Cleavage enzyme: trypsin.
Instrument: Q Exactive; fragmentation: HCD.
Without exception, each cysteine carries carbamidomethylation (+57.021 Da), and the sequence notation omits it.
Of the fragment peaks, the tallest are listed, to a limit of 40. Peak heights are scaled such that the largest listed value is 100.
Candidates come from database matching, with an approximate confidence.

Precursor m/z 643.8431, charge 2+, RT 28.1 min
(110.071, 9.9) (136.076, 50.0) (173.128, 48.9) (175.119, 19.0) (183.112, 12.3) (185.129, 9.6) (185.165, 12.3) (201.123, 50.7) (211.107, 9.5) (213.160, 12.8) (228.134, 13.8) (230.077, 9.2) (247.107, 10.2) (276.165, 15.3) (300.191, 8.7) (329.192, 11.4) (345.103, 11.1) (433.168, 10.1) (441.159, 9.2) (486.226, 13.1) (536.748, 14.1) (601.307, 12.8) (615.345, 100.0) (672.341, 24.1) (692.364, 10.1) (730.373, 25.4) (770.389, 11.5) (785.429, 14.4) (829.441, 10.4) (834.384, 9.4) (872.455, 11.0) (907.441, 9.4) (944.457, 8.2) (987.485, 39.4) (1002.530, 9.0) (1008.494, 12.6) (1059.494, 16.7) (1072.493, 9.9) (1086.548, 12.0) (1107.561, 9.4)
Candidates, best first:
- SLVN[+0.9840]SIANSAPGR (very high)
Mods: deamidation on N4 | Elemental formula: C53H91N17O20 | Mass error: +7.0 ppm | Bonds covered: 8 of 12 | Measured neutral mass: 1285.672 Da | Order taken from the database: S1-L2, N8-A10, P11-G12
Assignments:
(110.071, 9.9) [n/a] (136.076, 50.0) [n/a] (173.128, 48.9) [a2] (175.119, 19.0) [y1] (183.112, 12.3) [b2-H2O] (185.129, 9.6) [int IA] (185.165, 12.3) [int LV-CO] (201.123, 50.7) [b2] (211.107, 9.5) [n/a] (213.160, 12.8) [int LV] (228.134, 13.8) [n/a] (230.077, 9.2) [n/a] (247.107, 10.2) [n/a] (276.165, 15.3) [n/a] (300.191, 8.7) [b3] (329.192, 11.4) [y3] (345.103, 11.1) [n/a] (433.168, 10.1) [n/a] (441.159, 9.2) [n/a] (486.226, 13.1) [n/a] (536.748, 14.1) [n/a] (601.307, 12.8) [y6] (615.345, 100.0) [n/a] (672.341, 24.1) [y7] (692.364, 10.1) [n/a] (730.373, 25.4) [n/a] (770.389, 11.5) [n/a] (785.429, 14.4) [y8] (829.441, 10.4) [n/a] (834.384, 9.4) [n/a] (872.455, 11.0) [y9] (907.441, 9.4) [n/a] (944.457, 8.2) [n/a] (987.485, 39.4) [y10] (1002.530, 9.0) [n/a] (1008.494, 12.6) [n/a] (1059.494, 16.7) [n/a] (1072.493, 9.9) [n/a] (1086.548, 12.0) [y11] (1107.561, 9.4) [n/a]